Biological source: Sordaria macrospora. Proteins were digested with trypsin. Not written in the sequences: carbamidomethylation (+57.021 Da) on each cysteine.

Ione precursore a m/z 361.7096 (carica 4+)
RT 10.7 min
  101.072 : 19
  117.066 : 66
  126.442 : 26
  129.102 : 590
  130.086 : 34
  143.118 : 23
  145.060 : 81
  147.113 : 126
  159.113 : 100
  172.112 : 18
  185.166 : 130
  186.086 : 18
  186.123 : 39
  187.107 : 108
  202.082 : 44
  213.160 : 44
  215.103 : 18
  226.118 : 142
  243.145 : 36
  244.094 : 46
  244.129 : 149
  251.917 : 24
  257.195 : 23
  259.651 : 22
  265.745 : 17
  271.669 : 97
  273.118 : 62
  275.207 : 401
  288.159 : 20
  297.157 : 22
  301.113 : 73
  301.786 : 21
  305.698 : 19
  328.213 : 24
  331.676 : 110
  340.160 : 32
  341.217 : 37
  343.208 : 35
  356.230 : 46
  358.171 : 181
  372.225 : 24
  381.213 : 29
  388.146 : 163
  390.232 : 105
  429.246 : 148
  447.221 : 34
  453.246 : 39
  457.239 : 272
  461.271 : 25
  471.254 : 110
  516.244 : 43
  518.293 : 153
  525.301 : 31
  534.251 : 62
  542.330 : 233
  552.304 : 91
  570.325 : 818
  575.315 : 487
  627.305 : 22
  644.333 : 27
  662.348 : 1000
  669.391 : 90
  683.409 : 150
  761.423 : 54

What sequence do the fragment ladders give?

Precursor at m/z 361.7096 and 4+, hence neutral mass 1442.809 Da.

Start at 19.018 (water plus a proton) and follow the y series from the C-terminus:
y1 147.113: +128.095 = K
y2 275.207: +128.094 = K
y3 390.232: +115.025 = D
y4 461.271: +71.039 = A
y5 518.293: +57.022 = G
y6 575.315: +57.022 = G
y7 662.348: +87.033 = S
y8 761.423: +99.075 = V
Delta mass, final y ion to intact peptide (MH+): 682.39 = a stretch of undetermined residues

b ladder (N-terminus first), start = proton (1.007):
b(n) 356.230: +355.223 = a stretch of undetermined residues
b(n) 471.254: +115.024 = D
b(n) 570.325: +99.071 = V
b(n) 683.409: +113.084 = L/I

Putting the steps together: <355.223>DVLVSGGADKK. This is not a full sequence. Any L could be I.

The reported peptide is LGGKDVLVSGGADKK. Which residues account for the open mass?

The gap of 355.223 is LGGK, calculated 355.222.
Its calculated mass is 1442.809 Da, and the precursor gives 1442.809.

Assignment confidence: firm
Assigned peaks: internal SG-28 (117.066); y1-18 (129.102); y1-17 (130.086); a2 (143.118); internal SG (145.060); y1 (147.113); internal VL-28 (185.166); internal GGA (186.086); internal GK (186.123); y3-17^2+ (187.107); internal SGG (202.082); internal VL (213.160); internal DV (215.103); internal GGK (243.145); internal GAD (244.094); internal KD (244.129); y2-18 (257.195); y5^2+ (259.651); internal SGGA (273.118); y2 (275.207); y6^2+ (288.159); internal GGAD (301.113); y7^2+ (331.676); b4 (356.230); internal GGKD (358.171); y3-18 (372.225); y8^2+ (381.213); y3 (390.232); y9-17^2+ (429.246); b5-18 (453.246); y4 (461.271); b5 (471.254); y5 (518.293); a6 (542.330); b6 (570.325); y6 (575.315); y7-18 (644.333); y7 (662.348); b7 (683.409); y8 (761.423)